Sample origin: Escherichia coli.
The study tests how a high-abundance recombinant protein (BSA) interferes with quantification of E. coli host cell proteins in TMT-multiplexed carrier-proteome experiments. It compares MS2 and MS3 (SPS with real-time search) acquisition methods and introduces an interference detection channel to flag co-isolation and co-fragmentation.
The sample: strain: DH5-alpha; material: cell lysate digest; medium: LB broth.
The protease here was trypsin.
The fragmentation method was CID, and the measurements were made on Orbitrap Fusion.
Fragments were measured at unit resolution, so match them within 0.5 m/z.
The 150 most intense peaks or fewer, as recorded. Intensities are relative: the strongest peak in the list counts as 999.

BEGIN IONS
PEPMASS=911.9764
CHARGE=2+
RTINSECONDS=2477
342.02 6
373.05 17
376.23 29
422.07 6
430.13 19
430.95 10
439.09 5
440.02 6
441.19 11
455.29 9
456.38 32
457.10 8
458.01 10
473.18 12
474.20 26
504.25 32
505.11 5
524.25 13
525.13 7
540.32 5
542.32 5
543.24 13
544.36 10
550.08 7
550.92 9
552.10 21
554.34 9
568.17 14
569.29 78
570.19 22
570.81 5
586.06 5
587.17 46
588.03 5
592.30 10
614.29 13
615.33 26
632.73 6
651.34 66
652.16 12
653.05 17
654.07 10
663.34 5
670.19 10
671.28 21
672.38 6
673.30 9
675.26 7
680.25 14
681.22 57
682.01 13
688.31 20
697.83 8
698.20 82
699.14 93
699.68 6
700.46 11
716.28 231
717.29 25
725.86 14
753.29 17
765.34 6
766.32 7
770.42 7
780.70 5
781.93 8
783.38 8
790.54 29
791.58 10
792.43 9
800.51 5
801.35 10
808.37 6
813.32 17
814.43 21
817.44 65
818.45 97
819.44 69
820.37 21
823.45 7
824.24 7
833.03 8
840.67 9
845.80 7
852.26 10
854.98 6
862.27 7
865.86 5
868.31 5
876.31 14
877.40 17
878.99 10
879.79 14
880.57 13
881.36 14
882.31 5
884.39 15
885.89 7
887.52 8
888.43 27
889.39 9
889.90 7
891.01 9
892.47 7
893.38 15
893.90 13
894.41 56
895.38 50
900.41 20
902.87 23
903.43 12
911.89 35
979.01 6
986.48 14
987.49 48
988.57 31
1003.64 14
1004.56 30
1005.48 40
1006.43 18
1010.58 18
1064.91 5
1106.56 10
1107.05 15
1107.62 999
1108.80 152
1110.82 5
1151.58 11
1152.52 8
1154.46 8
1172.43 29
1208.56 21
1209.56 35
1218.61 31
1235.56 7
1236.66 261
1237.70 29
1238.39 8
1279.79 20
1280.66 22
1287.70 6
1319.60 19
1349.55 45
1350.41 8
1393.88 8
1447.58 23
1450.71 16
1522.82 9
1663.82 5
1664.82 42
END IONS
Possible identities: {"NEETLEPVPYFQK[+229.1629]": 0.99}
Error: +1.7 ppm
Share of listed intensity explained: 54%
Backbone bonds with an ion: 8 of 12
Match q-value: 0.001
Order not fixed by the main ion series: N1-E2, E3-T4, P7-P9
Fragment ions: y7 at 1107.62; y8 at 1236.66; b6 at 716.28; y7 isotope at 1108.80; b6-NH3 at 699.14; b6-H2O at 698.20; b5-H2O at 569.29; y3 at 651.34; b5 at 587.17; y2 at 504.25; y8-H2O at 1218.61; y1 at 376.23; y11²⁺ at 790.54; y8 isotope at 1237.70; b10 at 1172.43; b4 at 474.20; b6 isotope at 717.29; b12 at 1447.58; y4 at 814.43; y3 isotope at 652.16; b5 isotope at 588.03; y2 isotope at 505.11